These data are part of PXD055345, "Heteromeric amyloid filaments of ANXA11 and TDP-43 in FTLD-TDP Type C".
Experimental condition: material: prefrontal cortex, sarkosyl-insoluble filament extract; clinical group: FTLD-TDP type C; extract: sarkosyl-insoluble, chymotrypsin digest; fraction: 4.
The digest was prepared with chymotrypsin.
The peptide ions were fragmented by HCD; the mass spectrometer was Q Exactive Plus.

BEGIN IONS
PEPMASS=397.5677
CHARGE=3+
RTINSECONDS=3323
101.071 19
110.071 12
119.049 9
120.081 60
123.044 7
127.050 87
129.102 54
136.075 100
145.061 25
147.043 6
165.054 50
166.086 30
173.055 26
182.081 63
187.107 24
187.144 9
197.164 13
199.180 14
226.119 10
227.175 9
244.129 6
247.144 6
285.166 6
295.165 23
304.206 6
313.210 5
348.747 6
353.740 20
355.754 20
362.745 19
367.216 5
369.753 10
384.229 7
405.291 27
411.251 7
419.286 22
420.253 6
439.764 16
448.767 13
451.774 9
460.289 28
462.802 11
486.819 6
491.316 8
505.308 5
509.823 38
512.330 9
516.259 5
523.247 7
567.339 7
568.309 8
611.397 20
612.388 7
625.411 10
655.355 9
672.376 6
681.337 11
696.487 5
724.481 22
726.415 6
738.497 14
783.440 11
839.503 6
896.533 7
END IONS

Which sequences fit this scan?
#1 GDVQRVKILY, secure

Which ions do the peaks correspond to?
101.071 = Imm-Q, 136.075 = Imm-Y, 145.061 = a_2, 173.055 = b_2, 182.081 = y_1, 244.129 = a_3, 295.165 = y_2, 439.764 = b_8-H2O^2, 448.767 = b_8^2, 451.774 = y_7-NH3^2, 460.289 = y_7^2, 505.308 = b_9^2, 509.823 = y_8^2, 512.330 = int. QRVK, 567.339 = y_9^2, 655.355 = b_6, 783.440 = b_7, 896.533 = b_8